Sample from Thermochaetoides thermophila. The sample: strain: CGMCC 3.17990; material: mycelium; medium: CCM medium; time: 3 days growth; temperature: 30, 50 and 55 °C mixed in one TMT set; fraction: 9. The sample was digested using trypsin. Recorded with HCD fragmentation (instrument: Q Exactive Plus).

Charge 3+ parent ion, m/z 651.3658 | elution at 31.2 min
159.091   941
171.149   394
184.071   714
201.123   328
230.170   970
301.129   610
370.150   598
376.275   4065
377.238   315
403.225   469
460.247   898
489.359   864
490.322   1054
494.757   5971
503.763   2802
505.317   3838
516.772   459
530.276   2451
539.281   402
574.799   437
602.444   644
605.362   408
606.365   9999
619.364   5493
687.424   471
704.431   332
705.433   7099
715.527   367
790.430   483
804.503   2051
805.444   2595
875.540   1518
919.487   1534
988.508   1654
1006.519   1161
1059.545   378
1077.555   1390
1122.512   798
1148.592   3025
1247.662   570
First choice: [+229.1629]-FLEWNSAAVVTEK[+229.1629]
How sure: 0.99
Molecular formula: C85[13C]8H144N18[15N]2O25
Theoretical neutral mass: 1951.0821 Da
Cleavages seen: 12 of 12
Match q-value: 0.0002
Protein: Cystathionine beta-synthase (CTHT_0022050, G0S402)
Organism: Chaetomium thermophilum
Precursor neutral mass: 1951.076 Da
Residues the ladder does not order: none
Fragment ions: immonium W 159.091 | internal-VT 201.123 | whole tag 230.170 | internal-WN 301.129 | y1 376.275 | b1 377.238 | b2 490.322 | y2 505.317 | y3 606.365 | b3 619.364 | y4-H2O 687.424 | y4 705.433 | y5 804.503 | b4 805.444 | y6 875.540 | b5 919.487 | b6-H2O 988.508 | b6 1006.519 | b7-H2O 1059.545 | b7 1077.555 | b8 1148.592 | b9 1247.662